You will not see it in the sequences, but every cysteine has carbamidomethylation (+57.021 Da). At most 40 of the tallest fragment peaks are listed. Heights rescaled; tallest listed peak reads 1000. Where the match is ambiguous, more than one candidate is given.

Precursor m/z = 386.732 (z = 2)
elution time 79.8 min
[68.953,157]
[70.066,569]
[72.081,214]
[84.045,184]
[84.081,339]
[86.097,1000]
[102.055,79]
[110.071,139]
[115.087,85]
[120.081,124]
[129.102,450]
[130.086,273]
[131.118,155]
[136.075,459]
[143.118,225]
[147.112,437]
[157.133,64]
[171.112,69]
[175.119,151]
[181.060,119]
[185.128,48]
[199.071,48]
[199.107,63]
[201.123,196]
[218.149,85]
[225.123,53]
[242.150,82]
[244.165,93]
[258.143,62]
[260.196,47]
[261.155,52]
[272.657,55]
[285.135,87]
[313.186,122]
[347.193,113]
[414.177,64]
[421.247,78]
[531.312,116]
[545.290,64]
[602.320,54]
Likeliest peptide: LQAIAEK, weak
Explained peaks:
* 84.045 = imm. E-H2O
* 84.081 = imm. K-NH3
* 86.097 = imm. L/I
* 102.055 = imm. E
* 129.102 = y1-H2O
* 130.086 = y1-NH3
* 147.112 = y1
* 225.123 = b2-NH3
* 242.150 = b2
* 258.143 = y2-H2O
* 313.186 = b3
* 347.193 = y3
* 531.312 = y5

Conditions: Species sampled: Danio rerio. Enzymatic digestion was performed using trypsin. Recorded on Q Exactive.